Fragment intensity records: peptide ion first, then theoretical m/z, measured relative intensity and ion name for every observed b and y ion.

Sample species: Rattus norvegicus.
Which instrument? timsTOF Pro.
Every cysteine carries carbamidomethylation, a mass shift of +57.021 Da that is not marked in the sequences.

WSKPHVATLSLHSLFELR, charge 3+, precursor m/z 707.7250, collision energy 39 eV
274.12	246	b2
288.20	224	y2
402.21	177	b3
417.25	89	y3
451.25	591	y7++
454.24	168	b8++
507.79	170	y8++
551.31	231	y9++
554.30	135	b10++
564.31	204	y4
607.85	195	y10++
610.84	168	b11++
636.33	182	b5
658.37	148	y11++
677.40	461	y5
679.37	103	b12++
693.89	233	y12++
722.89	121	b13++
735.39	20	b6
743.42	148	y13++
764.43	862	y6
779.43	114	b14++
806.43	175	b7
811.95	123	y14++
852.96	85	b15++
860.48	999	y15++
901.49	327	y7
907.48	43	b8
917.49	143	b16++
924.53	125	y16++
968.04	172	y17++
974.03	110	b17++
1014.57	103	y8
1020.56	101	b9
1101.61	134	y9
1107.59	92	b10
1214.69	52	y10
1220.68	85	b11
1315.74	92	y11
1386.77	80	y12
1485.84	40	y13

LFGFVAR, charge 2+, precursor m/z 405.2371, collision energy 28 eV
246.16	717	y2
261.16	819	b2
318.18	401	b3
345.22	734	y3
492.29	529	y4
549.31	990	y5
696.38	999	y6

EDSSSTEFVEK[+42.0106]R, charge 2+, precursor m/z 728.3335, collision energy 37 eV
245.08	210	b2
332.11	275	b3
345.22	207	y2
474.27	491	y3
506.17	263	b5
573.34	248	y4
607.22	210	b6
720.40	999	y5
736.26	108	b7
849.45	482	y6
883.33	278	b8
950.49	608	y7
982.40	105	b9
1037.53	459	y8
1124.56	187	y9
1211.59	129	y10

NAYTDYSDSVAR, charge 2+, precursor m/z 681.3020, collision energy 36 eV
246.16	573	y2
349.15	519	b3
432.26	550	y4
547.28	364	y5
565.23	194	b5
634.32	534	y6
797.38	496	y7
912.41	658	y8
1013.45	999	y9
1116.45	232	b10
1176.52	70	y10

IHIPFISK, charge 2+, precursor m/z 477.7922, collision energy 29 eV
234.14	999	y2
251.15	500	b2
364.23	500	b3
494.30	428	y4
591.35	921	y5
608.36	234	b5
704.43	363	y6
721.44	285	b6
808.47	272	b7
841.49	149	y7

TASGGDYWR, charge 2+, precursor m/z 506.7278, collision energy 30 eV
260.12	526	b3
361.20	584	y2
524.26	339	y3
639.29	350	y4
696.31	275	y5
753.33	298	y6
840.36	999	y7
911.40	409	y8

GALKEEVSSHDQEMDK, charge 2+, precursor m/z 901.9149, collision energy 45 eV
370.24	783	b4
393.18	960	y3
499.29	666	b5
628.33	725	b6
727.40	999	b7
765.31	323	y6
814.43	598	b8
901.46	578	b9
902.37	842	y7
989.40	676	y8
1038.52	441	b10
1076.43	431	y9
1153.55	588	b11
1175.50	627	y10
1433.58	490	y12

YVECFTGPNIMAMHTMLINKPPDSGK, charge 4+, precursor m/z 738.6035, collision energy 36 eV
263.14	999	b2
300.65	585	y6++
503.25	690	y5
552.21	455	b4
600.30	552	y6
728.39	349	y7
784.90	560	y14++
800.33	252	b6
820.42	723	y15++
842.44	422	y8
885.94	707	y16++
999.50	455	y18++
1048.03	366	y19++
1068.45	179	b9
1076.54	447	y20++
1127.06	593	y21++
1300.69	495	y12

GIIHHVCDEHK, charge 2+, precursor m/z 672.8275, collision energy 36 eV
413.21	655	y3
421.26	634	b4
657.38	999	b6
688.27	709	y5
787.34	473	y6
924.40	118	y7
932.44	612	b8
1061.46	419	y8
1061.48	612	b9

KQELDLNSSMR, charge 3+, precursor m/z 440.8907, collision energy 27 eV
306.16	486	y2
354.18	419	y6++
386.20	999	b3
393.19	857	y3
480.22	351	y4
499.29	304	b4
594.27	628	y5
614.31	560	b5
727.40	466	b6

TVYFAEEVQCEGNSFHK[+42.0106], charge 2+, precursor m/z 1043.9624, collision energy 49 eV
326.18	618	y2
364.19	587	b3
511.26	618	b4
560.28	328	y4
582.29	999	b5
674.33	534	y5
711.33	541	b6
731.35	427	y6
840.38	297	b7
860.39	801	y7
939.45	503	b8
1020.42	374	y8
1067.50	275	b9
1148.48	488	y9
1227.54	244	b10
1247.55	168	y10
1376.59	397	y11

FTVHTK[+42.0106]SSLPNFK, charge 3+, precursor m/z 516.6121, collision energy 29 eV
249.12	390	b2
253.14	564	y4++
408.22	508	y3
481.77	570	y8++
485.25	491	b4
505.28	926	y4
532.29	423	y9++
586.30	429	b5
600.82	638	y10++
618.36	361	y5
650.36	451	y11++
700.88	999	y12++
701.36	175	b12++
705.39	531	y6
756.40	395	b6
792.43	361	y7
843.44	158	b7
930.47	361	b8
962.53	293	y8
1063.58	316	y9